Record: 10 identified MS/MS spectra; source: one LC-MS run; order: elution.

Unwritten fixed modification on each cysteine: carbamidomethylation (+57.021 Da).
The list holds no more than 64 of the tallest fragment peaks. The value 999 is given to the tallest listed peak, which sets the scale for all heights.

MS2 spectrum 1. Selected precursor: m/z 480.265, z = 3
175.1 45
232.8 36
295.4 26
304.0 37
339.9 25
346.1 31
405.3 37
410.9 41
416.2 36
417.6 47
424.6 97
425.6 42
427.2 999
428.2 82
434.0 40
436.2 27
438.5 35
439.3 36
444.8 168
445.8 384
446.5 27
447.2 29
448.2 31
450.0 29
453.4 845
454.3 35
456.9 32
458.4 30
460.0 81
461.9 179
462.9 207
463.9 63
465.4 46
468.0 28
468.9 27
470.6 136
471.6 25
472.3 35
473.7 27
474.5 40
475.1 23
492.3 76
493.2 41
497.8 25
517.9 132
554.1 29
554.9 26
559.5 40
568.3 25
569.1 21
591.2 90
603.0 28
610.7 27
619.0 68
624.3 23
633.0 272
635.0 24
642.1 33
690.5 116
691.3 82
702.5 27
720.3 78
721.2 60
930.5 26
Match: RRPVPIEGETER - 99%
Mods: none; Precursor neutral mass: 1437.773 Da
Fragment ions: 453.4 b8²⁺ | 633.0 b11²⁺ or y11-H2O²⁺ | 517.9 b9²⁺ | 424.6 b7²⁺ | 591.2 y5 | 720.3 y6 | 175.1 y1 | 405.3 y3 | 930.5 y8 | 568.3 b10²⁺

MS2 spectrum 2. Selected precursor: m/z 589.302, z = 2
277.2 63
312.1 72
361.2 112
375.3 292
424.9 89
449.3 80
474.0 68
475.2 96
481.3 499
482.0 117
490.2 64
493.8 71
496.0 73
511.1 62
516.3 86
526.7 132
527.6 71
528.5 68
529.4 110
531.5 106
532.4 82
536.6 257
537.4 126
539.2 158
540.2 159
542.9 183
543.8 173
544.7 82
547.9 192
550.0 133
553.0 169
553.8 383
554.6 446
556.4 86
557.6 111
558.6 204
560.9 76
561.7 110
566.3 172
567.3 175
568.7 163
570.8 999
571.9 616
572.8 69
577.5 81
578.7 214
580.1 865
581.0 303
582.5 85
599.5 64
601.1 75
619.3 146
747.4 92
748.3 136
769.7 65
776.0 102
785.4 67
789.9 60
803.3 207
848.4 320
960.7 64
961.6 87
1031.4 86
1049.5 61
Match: TDLTKEDLDK - 99%
Mods: none; Precursor neutral mass: 1176.589 Da
Fragment ions: 580.1 parent-H2O²⁺ | 481.3 y8²⁺ | 848.4 y7 | 375.3 y3 | 803.3 b7 | 619.3 y5 | 747.4 y6 | 424.9 y7²⁺ | 961.6 y8 | 1031.4 b9 | 601.1 y5-H2O | 312.1 b3-H2O | 785.4 b7-H2O | 490.2 y4

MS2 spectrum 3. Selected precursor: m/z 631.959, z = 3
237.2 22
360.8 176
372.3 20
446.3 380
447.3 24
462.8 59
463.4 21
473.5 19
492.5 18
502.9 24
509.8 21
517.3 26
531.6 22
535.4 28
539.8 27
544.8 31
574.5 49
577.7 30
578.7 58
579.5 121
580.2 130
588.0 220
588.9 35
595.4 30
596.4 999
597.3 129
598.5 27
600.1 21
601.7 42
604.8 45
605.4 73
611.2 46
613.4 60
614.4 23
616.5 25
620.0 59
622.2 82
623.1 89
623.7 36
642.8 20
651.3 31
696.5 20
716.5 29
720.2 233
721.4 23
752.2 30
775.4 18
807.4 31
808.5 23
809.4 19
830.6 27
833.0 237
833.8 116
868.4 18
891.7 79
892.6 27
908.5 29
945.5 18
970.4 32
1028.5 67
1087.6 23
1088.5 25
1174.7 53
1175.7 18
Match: TKDITHLDYSPCACGR - 99%
Mods: only the fixed ones; Precursor neutral mass: 1892.855 Da
Fragment ions: 446.3 y11³⁺ | 833.0 y14²⁺ | 720.2 y6 | 588.0 b10²⁺ | 360.8 y6²⁺ | 623.1 y5 | 462.8 b8²⁺ | 1174.7 b10 | 970.4 y8 | 807.4 y7 | 716.5 b12²⁺ | 1087.6 b9 | 721.4 y6 M+1 | 696.5 b6 | 1175.7 b10 M+1

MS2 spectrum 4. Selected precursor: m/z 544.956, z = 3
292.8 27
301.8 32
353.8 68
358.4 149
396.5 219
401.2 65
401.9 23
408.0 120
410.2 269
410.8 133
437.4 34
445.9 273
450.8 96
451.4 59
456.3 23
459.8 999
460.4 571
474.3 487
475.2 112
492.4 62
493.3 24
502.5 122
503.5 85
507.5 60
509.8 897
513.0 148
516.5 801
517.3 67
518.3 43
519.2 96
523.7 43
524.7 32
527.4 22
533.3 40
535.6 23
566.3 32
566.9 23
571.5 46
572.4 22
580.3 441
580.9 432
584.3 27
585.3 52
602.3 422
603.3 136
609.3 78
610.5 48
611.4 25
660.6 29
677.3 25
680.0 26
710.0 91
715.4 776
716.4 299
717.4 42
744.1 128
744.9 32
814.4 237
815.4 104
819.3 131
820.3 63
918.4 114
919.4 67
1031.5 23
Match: GHGGWGGPLVIQPTEK - 90%
Mods: none; Source protein: PTS glucitol/sorbitol transporter subunit IIB (B2M23_04055, A0AAC9W1J6); Precursor neutral mass: 1631.846 Da
Fragment ions: 459.8 b10²⁺ | 516.5 b11²⁺ | 715.4 y6 | 474.3 y4 | 580.3 b12²⁺ | 602.3 y5 | 716.4 y6 M+1 | 410.2 b9²⁺ | 814.4 y7 | 358.4 y6²⁺ | 513.0 y9²⁺ | 603.3 y5 M+1 | 819.3 b9 | 744.1 b15²⁺ | 408.0 y7²⁺ | 918.4 b10 | 475.2 y4 M+1 | 815.4 y7 M+1 | 450.8 b10-H2O²⁺ | 609.3 b7 | 353.8 b8²⁺ | 919.4 b10 M+1 | 820.3 b9 M+1 | 585.3 y5-NH3 | 584.3 y5-H2O | 1031.5 b11

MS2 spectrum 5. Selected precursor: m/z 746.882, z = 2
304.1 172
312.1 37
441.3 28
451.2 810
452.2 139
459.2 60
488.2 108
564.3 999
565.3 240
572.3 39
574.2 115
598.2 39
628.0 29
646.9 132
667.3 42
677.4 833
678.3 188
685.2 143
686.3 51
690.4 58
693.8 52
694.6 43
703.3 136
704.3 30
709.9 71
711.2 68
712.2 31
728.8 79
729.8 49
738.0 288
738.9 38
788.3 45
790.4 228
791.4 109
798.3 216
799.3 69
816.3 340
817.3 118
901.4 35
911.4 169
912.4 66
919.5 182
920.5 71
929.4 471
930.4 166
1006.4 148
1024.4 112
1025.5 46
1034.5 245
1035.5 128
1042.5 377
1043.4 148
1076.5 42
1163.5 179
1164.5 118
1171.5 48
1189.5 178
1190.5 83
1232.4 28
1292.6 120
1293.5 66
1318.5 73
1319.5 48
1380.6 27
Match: LSEEDEIILFER - 99%
Mods: none; Precursor neutral mass: 1491.749 Da
Fragment ions: 564.3 y4 | 677.4 y5 | 451.2 y3 | 929.4 b8 | 1042.5 b9 | 816.3 b7 | 738.0 parent-H2O²⁺ | 1034.5 y8 | 565.3 y4 M+1 | 790.4 y6 | 798.3 b7-H2O | 678.3 y5 M+1 | 919.5 y7 | 1163.5 y9 | 1189.5 b10 | 304.1 y2 | 911.4 b8-H2O | 930.4 b8 M+1 | 1043.4 b9 M+1 | 685.2 b6-H2O | 452.2 y3 M+1 | 703.3 b6 | 646.9 y10²⁺ | 1035.5 y8 M+1 | 1292.6 y10 | 817.3 b7 M+1 | 1164.5 y9 M+1 | 574.2 b5 | 1024.4 b9-H2O | 791.4 y6 M+1 | 1190.5 b10 M+1 | 1318.5 b11 | 920.5 y7 M+1 | 1293.5 y10 M+1 | 912.4 b8-H2O M+1 | 459.2 b4 | 690.4 y11²⁺ | 686.3 b6-H2O M+1 | 1171.5 b10-H2O | 1319.5 b11 M+1 | 1025.5 b9-H2O M+1 | 788.3 a7 | 312.1 b3-H2O | 704.3 b6 M+1 | 441.3 b4-H2O

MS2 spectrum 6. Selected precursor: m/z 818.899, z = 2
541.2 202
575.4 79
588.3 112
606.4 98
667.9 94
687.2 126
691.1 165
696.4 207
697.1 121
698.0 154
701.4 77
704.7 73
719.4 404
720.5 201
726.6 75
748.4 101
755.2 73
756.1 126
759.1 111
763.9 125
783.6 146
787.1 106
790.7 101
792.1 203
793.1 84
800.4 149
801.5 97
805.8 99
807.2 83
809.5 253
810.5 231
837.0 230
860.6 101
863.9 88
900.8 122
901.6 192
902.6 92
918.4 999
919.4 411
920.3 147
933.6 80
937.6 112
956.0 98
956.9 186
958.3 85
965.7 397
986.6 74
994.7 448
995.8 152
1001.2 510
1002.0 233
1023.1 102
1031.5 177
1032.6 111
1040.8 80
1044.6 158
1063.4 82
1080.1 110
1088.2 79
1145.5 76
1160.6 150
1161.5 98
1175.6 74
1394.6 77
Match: IESFELPDMTQAQK - 90%
Mods: none; Source protein: Trimethylamine methyltransferase (B2M23_02255, A0AAC9QRJ9); Precursor neutral mass: 1635.783 Da
Fragment ions: 918.4 y8 | 919.4 y8 M+1 | 719.4 b6 | 720.5 b6 M+1 | 1031.5 y9 | 1044.6 b9-H2O | 698.0 y12²⁺ | 1160.6 y10 | 588.3 b5-H2O | 1032.6 y9 M+1 | 1161.5 y10 M+1 | 606.4 b5 | 575.4 y5 | 701.4 b6-H2O | 1394.6 y12 | 1145.5 b10-H2O

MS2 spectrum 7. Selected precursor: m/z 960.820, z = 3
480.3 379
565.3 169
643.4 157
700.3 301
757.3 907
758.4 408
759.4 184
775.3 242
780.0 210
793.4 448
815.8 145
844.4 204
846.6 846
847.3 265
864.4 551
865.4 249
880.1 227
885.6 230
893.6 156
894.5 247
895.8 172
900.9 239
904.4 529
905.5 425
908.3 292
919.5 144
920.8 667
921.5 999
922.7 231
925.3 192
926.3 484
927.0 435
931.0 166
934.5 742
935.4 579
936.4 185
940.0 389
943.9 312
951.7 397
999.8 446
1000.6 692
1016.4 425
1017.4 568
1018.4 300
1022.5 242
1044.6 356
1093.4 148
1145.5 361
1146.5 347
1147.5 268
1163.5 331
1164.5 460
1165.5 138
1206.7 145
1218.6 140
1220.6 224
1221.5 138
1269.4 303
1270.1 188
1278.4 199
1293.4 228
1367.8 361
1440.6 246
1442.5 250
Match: ILVPM[Oxidation]INEGIEVYAAGTASAADIDTAMK - 90%
Mods: oxidation on M5; Source protein: 3-hydroxybutyryl-CoA dehydrogenase (B2M23_01185, A0AAC9QR95); Precursor neutral mass: 2879.438 Da
Fragment ions: 864.4 y8 | 793.4 y7 | 1367.8 b27²⁺ | 1044.6 b21²⁺ | 908.3 b8-H2O | 847.3 y8-NH3 | 865.4 y8 M+1 | 894.5 b17²⁺ | 1022.5 y10 | 775.3 y7-H2O | 885.6 b17-H2O²⁺ | 1293.4 b26-H2O²⁺ | 1220.6 y24-H2O²⁺ | 780.0 b14²⁺ | 844.4 b16²⁺ | 1278.4 y25²⁺ | 565.3 y5 | 1093.4 y11 | 815.8 b15²⁺

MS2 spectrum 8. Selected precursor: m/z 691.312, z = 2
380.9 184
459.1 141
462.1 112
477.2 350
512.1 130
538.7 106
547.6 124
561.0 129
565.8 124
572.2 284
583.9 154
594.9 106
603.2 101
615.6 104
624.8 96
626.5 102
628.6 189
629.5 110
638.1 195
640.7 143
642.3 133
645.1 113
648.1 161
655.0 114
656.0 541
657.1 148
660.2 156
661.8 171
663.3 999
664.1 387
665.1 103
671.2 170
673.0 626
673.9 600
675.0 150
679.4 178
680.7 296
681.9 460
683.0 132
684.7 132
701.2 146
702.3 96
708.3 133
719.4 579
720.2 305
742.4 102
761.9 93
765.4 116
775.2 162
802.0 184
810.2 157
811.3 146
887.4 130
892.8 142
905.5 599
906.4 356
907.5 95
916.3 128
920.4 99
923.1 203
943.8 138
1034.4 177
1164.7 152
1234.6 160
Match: TLDELFWEEAE - 99%
Mods: none; Source protein: Transcriptional regulator (B2M23_10310, A0AAC9W3C7); Precursor neutral mass: 1380.609 Da
Fragment ions: 663.3 y5 | 905.5 b7 | 719.4 b6 | 681.9 parent-H2O²⁺ | 664.1 y5 M+1 | 906.4 b7 M+1 | 477.2 y4 | 572.2 b5 | 1034.4 b8 or y8-H2O | 1234.6 b10 | 810.2 y6 | 887.4 b7-H2O

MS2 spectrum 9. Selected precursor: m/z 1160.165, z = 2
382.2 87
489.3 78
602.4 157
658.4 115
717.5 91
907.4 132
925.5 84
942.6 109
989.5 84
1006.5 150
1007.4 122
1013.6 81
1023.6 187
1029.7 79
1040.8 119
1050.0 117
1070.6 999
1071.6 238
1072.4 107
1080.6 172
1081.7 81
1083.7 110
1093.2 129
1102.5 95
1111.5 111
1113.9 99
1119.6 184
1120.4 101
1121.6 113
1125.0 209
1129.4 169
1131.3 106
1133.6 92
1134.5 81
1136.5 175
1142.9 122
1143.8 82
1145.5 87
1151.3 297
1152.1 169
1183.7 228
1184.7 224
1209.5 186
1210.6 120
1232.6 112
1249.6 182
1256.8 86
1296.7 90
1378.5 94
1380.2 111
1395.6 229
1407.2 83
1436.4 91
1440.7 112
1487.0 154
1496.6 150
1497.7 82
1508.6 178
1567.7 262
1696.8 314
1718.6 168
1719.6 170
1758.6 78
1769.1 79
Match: QPVIIEDEVLIGANAVILEGVK - 90%
Mods: none; Source protein: 2,3,4,5-tetrahydropyridine-2,6-dicarboxylate N-acetyltransferase (dapH, A0AAC9QU90); Precursor neutral mass: 2318.315 Da
Fragment ions: 1070.6 y11 | 1151.3 parent-H2O²⁺ | 1071.6 y11 M+1 | 1395.6 y14 | 1183.7 y12 | 1023.6 b9 | 1119.6 b10-NH3 | 1249.6 b11 | 1136.5 b10 | 1006.5 b9-NH3 | 907.4 b8-NH3 | 1007.4 b9-NH3 M+1 | 658.4 y6 | 1232.6 b11-NH3 | 942.6 y9 | 1120.4 b10-NH3 M+1 | 1296.7 y13 | 925.5 y9-NH3 | 1013.6 y10 | 1769.1 y17

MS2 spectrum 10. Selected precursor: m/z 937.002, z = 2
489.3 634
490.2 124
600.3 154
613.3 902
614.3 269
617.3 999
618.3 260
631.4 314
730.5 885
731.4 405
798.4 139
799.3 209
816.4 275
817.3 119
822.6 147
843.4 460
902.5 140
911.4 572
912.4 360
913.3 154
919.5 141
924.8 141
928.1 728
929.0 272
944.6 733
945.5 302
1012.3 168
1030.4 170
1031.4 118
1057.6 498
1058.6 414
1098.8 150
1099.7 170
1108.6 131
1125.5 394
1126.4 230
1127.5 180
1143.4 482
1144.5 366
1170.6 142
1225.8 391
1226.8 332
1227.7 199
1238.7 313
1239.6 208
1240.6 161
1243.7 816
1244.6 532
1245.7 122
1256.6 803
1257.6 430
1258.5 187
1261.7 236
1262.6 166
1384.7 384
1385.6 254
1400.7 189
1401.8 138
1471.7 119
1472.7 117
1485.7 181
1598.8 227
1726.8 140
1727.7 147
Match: DNATADDIITLIQTIQK - 99%
Mods: none; Source protein: UDP-N-acetylenolpyruvoylglucosamine reductase (murB, A0AAC9QVK2); Precursor neutral mass: 1871.989 Da
Fragment ions: 617.3 y5 | 730.5 y6 | 1256.6 b12 | 944.6 y8 | 928.1 parent-H2O²⁺ | 489.3 y4 | 911.4 b9-H2O | 1057.6 y9 | 1143.4 b11 | 843.4 y7 | 1257.6 b12 M+1 | 1058.6 y9 M+1 | 731.4 y6 M+1 | 1384.7 b13 | 1144.5 b11 M+1 | 912.4 b9-H2O M+1 | 945.5 y8 M+1 | 816.4 b8 | 618.3 y5 M+1 | 1385.6 b13 M+1 | 1598.8 b15 | 799.3 b8-NH3 | 1400.7 y12 | 1485.7 b14 | 1030.4 b10 | 1012.3 b10-H2O | 600.3 y5-NH3 | 822.6 y15²⁺ | 1727.7 b16 M+1 | 1170.6 y10 | 1726.8 b16 | 798.4 b8-H2O | 1401.8 y12 M+1 | 490.2 y4 M+1 | 1471.7 y13 | 817.3 b8 M+1 | 1031.4 b10 M+1 | 1472.7 y13 M+1

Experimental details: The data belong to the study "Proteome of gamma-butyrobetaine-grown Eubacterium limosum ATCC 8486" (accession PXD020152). Material from Eubacterium limosum was analysed. Recorded for this sample: strain: ATCC 8486; genome: CP019962.1; material: cells; treatment: gamma-butyrobetaine as growth substrate; dose: 50 mM; medium: defined anaerobic low salt medium. The protease used was trypsin. Data acquired on Orbitrap Fusion. Fragment masses are of low resolution, good to about 0.5 m/z.